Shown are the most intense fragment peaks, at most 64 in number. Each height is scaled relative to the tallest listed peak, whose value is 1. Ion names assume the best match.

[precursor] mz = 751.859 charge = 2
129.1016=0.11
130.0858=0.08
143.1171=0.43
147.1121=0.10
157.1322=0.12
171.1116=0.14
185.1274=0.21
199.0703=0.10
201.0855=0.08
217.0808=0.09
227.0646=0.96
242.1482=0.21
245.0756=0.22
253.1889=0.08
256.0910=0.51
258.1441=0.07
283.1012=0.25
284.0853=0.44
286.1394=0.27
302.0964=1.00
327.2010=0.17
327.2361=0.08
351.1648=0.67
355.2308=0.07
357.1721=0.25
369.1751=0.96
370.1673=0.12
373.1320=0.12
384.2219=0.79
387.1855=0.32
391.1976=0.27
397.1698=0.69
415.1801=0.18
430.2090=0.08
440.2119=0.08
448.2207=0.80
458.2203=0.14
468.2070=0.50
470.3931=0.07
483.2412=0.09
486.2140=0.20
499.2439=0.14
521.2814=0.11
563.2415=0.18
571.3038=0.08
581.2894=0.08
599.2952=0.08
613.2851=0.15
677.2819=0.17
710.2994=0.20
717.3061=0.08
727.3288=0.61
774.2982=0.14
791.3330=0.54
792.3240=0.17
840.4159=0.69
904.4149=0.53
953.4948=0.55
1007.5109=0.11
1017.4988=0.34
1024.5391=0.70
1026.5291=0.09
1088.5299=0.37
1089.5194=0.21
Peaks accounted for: y1-H2O (129.1016), y1-NH3 (130.0858), int GI-CO (143.1171), y1 (147.1121), int IA-CO (157.1322), int GI (171.1116), int IA (185.1274), a2 (217.0808), b2-H2O (227.0646), int GIA (242.1482), b2 (245.0756), b3-H2O (284.0853), int DGI (286.1394), b3 (302.0964), y3-CH4SO (327.2010), int GIAL (355.2308), int DGIA (357.1721), y4-CH4SO (384.2219), a4 (387.1855), y3 (391.1976), b4-H2O (397.1698), b4 (415.1801), y4-H2O (430.2090), y4 (448.2207), a5 (458.2203), b5-H2O (468.2070), b5 (486.2140), y5 (563.2415), a6 (571.3038), b6-H2O (581.2894), b6 (599.2952), y6 (677.2819), y7-CH4SO (727.3288), y7-NH3 (774.2982), y7 (791.3330), y8-CH4SO (840.4159), y8 (904.4149), y9-CH4SO (953.4948), y9 (1017.4988), y10-CH4SO (1024.5391), y10 (1088.5299)
What it could be:
1. EDGIALINNDGPM[Oxidation]K (99%)
Bonds covered: 11 of 13
Taxon: Nitrospira moscoviensis
Residues whose order the peaks leave open: E1-D2, P12-M13

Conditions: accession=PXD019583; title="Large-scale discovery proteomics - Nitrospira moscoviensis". The sample material stems from Nitrospira moscoviensis. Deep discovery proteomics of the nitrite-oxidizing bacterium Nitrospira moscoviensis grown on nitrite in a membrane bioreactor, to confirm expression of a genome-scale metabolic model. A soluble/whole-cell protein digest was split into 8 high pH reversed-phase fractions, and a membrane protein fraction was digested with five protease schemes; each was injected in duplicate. Sample details: run type: fraction series; strain: M-1; genome: NZ_CP011801.1; material: cells; medium: NOB mineral salts medium with nitrite; setting: membrane bioreactor, steady state; extract: soluble protein fraction, high pH reversed-phase fractionated; fraction: high pH fraction 2. Digestion was done with trypsin. Measurements were performed with Q Exactive as the instrument.